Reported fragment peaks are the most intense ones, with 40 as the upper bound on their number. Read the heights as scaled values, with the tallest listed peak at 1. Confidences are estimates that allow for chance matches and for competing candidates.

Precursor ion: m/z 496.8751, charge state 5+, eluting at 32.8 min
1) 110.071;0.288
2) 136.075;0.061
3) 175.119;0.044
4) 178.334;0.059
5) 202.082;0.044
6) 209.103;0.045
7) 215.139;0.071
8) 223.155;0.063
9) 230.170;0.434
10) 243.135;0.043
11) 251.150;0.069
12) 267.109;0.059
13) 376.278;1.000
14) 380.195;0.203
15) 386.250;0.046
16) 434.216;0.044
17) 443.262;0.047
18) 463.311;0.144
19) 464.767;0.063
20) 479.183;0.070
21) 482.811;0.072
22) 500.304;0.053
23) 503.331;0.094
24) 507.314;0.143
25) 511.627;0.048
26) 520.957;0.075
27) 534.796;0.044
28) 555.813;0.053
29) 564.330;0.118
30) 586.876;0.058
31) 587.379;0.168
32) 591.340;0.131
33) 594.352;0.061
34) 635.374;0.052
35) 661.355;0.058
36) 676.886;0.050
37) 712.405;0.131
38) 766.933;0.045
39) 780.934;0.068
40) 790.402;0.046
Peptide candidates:
* IEHLYK[+229.1629]NPQAHIEGNMK[+229.1629], probability 0.99
Elemental formula: C105[13C]8H180N28[15N]2O30S | Bonds covered: 8 of 16 | Source protein: GDP-mannose 4,6 dehydratase (GMDS, O60547) | Protein positions: 65-81 | Observed mass: 2479.339 Da | Order not shown by the fragments: I1-E2, L4-N7, P8-Q9, I12-N15
Identified fragments: H immonium = 110.07 | Y immonium = 136.08 | AH internal = 209.10 | a2 = 215.14 | HL-CO internal = 223.16 | intact tag = 230.17 | b2 = 243.14 | HL internal = 251.15 | EH internal = 267.11 | y1 = 376.28 | b3 = 380.20 | PQAH internal = 434.22 | y2 = 507.31 | b11+++ = 520.96 | b7-NH3++ = 555.81 | b7++ = 564.33 | YK[+229.1629]N internal = 635.37 | y4-NH3 = 661.36 | b9++ = 676.89 | b10++ = 712.41 | b11++ = 780.93 | y5-NH3 = 790.40

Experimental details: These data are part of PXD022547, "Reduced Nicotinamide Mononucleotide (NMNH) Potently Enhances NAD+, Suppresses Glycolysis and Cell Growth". Organism(s): Homo sapiens. Experimental condition: material: cultured cells. Protein cleavage by trypsin. The instrument in this experiment was Orbitrap Fusion Lumos; ions were fragmented by HCD.